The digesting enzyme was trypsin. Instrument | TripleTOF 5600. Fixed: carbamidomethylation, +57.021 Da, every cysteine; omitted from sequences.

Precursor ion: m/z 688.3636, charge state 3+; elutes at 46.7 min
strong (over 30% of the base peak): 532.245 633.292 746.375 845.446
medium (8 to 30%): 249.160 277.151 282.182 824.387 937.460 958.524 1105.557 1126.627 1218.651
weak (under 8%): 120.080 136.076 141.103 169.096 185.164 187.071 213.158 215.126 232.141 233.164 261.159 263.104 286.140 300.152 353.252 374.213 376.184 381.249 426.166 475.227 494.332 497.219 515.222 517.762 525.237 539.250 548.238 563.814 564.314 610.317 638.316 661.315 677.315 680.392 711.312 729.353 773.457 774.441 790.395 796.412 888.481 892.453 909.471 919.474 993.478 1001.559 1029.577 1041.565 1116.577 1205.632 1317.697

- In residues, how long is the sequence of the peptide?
  Number of residues: 19.

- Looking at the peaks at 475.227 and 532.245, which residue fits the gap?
  It works out to 57.018, which fits glycine (G) (residue mass 57.021).

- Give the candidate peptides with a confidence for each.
  LYFDVGEIPALVITGQDGR
Certainty: 99%

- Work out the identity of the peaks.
  immonium F (120.080); immonium Y (136.076); internal PA-28 (141.103); internal PA (169.096); internal LV-28 (185.164); internal GE (187.071); internal LV (213.158); y2 (232.141); a2 (249.160); internal FD (263.104); b2 (277.151); internal IPA (282.182); internal VGE (286.140); internal GEI (300.152); internal PALV (381.249); internal YFD (426.166); y4 (475.227); internal PALVI (494.332); y5-17 (515.222); internal YFDV (525.237); y5 (532.245); b4 (539.250); y11^2 (563.814); y6 (633.292); b5 (638.316); y7-17 (729.353); y7 (746.375); b7 (824.387); y8 (845.446); a8 (909.471); b8-18 (919.474); b8 (937.460); y9 (958.524); y10 (1029.577); b10 (1105.557); y11 (1126.627); b11 (1218.651); b12 (1317.697)

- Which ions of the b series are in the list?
  b2, b4, b5, b7, b8, b10, b11 and b12.

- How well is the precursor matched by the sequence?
  -2.2 ppm, based on a calculated m/z of 688.3651.